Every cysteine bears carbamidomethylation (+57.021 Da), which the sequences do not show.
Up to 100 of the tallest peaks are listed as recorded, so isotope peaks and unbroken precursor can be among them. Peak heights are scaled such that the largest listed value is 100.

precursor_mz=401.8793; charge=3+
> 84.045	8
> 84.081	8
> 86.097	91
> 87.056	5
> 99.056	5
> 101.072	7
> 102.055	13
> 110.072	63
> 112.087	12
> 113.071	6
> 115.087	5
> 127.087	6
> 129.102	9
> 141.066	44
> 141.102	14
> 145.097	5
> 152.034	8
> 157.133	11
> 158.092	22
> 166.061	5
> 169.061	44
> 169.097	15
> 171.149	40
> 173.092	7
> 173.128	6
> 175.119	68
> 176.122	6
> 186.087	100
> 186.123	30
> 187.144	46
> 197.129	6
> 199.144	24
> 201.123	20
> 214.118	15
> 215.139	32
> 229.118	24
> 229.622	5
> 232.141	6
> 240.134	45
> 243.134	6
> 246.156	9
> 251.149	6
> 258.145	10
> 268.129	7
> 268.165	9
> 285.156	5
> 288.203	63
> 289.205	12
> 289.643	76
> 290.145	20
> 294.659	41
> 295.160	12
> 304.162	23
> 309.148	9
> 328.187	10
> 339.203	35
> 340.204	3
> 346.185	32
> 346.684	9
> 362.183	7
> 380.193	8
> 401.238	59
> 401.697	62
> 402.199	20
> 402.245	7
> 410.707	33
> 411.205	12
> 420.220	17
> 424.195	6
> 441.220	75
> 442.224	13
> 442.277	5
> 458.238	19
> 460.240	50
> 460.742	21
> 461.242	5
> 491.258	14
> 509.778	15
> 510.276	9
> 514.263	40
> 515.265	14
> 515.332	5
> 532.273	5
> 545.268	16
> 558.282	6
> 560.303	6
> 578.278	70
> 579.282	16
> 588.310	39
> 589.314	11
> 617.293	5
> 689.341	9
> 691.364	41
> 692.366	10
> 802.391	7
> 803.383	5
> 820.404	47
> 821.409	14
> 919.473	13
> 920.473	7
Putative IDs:
- ANVVEIHHER (99%)
Modifications: none
Elemental formula: C51H82N18O16
Precursor error: +0.4 ppm
Cleavages seen: 8 of 9
From protein: Threonine dehydratase (ilvA, Q1D012)
Stretches of unproven order: A1-N2
Ions assigned:
* 84.05 = imm(E-H2O)
* 86.10 = imm(L/I)
* 87.06 = imm(N)
* 102.06 = imm(E)
* 110.07 = imm(H)
* 112.09 = imm(R-NH3)
* 158.09 = a2
* 169.06 = b2-NH3
* 171.15 = int VV-CO
* 175.12 = y1
* 176.12 = y1 isotope
* 186.09 = b2
* 186.12 = int NV-CO
* 199.14 = int VV
* 201.12 = int VE-CO
* 214.12 = int NV
* 215.14 = int EI-CO
* 229.12 = int VE
* 243.13 = int EI
* 251.15 = int IH
* 268.13 = b3-NH3
* 285.16 = b3
* 289.64 = y4(2+)
* 290.15 = y4(2+) isotope
* 304.16 = y2
* 328.19 = int VVE
* 346.19 = y5(2+)
* 346.68 = y5(2+) isotope
* 362.18 = int EIH-H2O
* 380.19 = int EIH
* 410.71 = y6(2+)
* 411.21 = y6(2+) isotope
* 424.20 = y3-NH3
* 441.22 = y3
* 442.22 = y3 isotope
* 460.24 = y7(2+)
* 460.74 = y7(2+) isotope
* 461.24 = y7(2+) 2nd isotope
* 509.78 = y8(2+)
* 510.28 = y8(2+) isotope
* 558.28 = y9-NH3(2+)
* 578.28 = y4
* 579.28 = y4 isotope
* 691.36 = y5
* 692.37 = y5 isotope
* 802.39 = y6-H2O
* 803.38 = y6-NH3
* 820.40 = y6
* 821.41 = y6 isotope
* 919.47 = y7
* 920.47 = y7 isotope

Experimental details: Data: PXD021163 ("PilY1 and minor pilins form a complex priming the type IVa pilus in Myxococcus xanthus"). The sample was prepared from Myxococcus xanthus DK 1622. The sample was digested using trypsin. Instrument of acquisition: Q Exactive.